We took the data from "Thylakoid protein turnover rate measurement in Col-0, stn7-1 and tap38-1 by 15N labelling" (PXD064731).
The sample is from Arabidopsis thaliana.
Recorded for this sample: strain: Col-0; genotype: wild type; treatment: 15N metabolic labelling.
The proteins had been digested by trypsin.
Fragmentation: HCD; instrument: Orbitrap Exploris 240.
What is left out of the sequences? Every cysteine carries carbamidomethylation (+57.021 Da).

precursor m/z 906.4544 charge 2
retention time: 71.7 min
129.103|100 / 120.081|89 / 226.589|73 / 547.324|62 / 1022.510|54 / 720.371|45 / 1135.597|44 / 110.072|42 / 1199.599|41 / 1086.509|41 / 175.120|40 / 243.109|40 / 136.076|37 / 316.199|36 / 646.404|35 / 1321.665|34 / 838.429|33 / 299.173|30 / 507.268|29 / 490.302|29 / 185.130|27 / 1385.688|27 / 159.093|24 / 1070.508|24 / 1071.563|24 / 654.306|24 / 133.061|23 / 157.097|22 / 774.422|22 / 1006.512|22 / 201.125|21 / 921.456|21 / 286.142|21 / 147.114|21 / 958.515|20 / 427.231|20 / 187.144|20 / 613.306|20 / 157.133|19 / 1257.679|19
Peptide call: LANQWLTM[+15.9949]ALM[+15.9949]GGFAR
P(correct): 0.99
Modifications: oxidation on M8 and oxidation on M11 | Elemental formula: C80H126N22O22S2 | Calculated monoisotopic mass: 1810.8858 Da | Error: +4.6 ppm | Explained intensity: 41% | Bonds covered: 9 of 15 | Source protein: ATP synthase epsilon chain, chloroplastic (atpE, P09468) | Location: 53-68 | Species: Arabidopsis thaliana | Residues whose order the peaks leave open: L1-A2, T7-M8, A9-L10, G12-A15
Identified fragments:
129.103|100 [unknown] / 120.081|89 [immonium F] / 226.589|73 [unknown] / 547.324|62 [unknown] / 1022.510|54 [y10-CH4SO] / 720.371|45 [unknown] / 1135.597|44 [y11-CH4SO] / 110.072|42 [unknown] / 1199.599|41 [y11] / 1086.509|41 [y10] / 175.120|40 [y1] / 243.109|40 [unknown] / 136.076|37 [unknown] / 316.199|36 [unknown] / 646.404|35 [unknown] / 1321.665|34 [unknown] / 838.429|33 [y8] / 299.173|30 [b3] / 507.268|29 [y5] / 490.302|29 [unknown] / 185.130|27 [b2] / 1385.688|27 [y12] / 159.093|24 [immonium W] / 1070.508|24 [unknown] / 1071.563|24 [unknown] / 654.306|24 [y6] / 133.061|23 [unknown] / 157.097|22 [unknown] / 774.422|22 [unknown] / 1006.512|22 [unknown] / 201.125|21 [unknown] / 921.456|21 [unknown] / 286.142|21 [unknown] / 147.114|21 [unknown] / 958.515|20 [unknown] / 427.231|20 [b4] / 187.144|20 [unknown] / 613.306|20 [b5] / 157.133|19 [a2] / 1257.679|19 [unknown]